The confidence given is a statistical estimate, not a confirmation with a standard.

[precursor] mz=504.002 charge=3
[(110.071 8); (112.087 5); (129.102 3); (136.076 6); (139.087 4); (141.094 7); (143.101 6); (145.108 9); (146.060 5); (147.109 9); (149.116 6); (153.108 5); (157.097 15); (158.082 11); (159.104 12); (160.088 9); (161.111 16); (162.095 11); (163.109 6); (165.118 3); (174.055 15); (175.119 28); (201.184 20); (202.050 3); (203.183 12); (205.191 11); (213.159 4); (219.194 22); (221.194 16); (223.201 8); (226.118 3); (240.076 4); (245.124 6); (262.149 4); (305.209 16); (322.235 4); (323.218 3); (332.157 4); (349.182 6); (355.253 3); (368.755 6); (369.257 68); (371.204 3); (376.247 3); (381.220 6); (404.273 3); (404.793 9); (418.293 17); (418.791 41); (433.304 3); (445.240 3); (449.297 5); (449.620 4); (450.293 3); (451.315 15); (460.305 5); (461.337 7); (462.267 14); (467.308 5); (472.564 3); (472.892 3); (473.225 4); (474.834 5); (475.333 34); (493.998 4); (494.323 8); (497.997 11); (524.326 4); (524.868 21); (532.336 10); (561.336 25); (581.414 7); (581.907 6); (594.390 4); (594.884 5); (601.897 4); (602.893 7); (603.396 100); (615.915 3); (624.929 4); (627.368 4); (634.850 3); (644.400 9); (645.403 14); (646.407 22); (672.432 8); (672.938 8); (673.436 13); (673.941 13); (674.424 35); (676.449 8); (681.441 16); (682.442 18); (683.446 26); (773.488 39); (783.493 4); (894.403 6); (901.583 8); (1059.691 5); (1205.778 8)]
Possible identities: {"(itraq8)-K(itraq8)VLVLSSR": "high, 99%"}
Theoretical neutral mass: 1508.9864 Da | Bond coverage: 7 of 7 | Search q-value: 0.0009 | Protein match: Uncharacterized protein (PTTT1_LOCUS3832, A0A8J9WYY4) | Location: 313-320 | Taxon: Phaeodactylum tricornutum | Precursor neutral mass: 1508.984 Da | Order taken from the database: none
Labelled peaks:
112.087,R-NH3 immonium
175.119,y1
245.124,y2-NH3
262.149,y2
332.157,y3-NH3
349.182,y3
369.257,b1^2+
418.791,b2^2+
445.240,y4-NH3
462.267,y4
475.333,b3^2+
497.997,precursor-H2O^3+
524.868,b4^2+
561.336,y5
581.414,b5^2+
615.915,b6-H2O^2+
624.929,b6^2+
674.424,y6
773.488,y7

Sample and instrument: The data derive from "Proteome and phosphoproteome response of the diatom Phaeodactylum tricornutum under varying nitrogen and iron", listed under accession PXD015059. The material is from Phaeodactylum tricornutum. Experimental condition: material: cells. Enzyme used for proteolysis: trypsin. Analysis was carried out on LTQ Orbitrap Velos.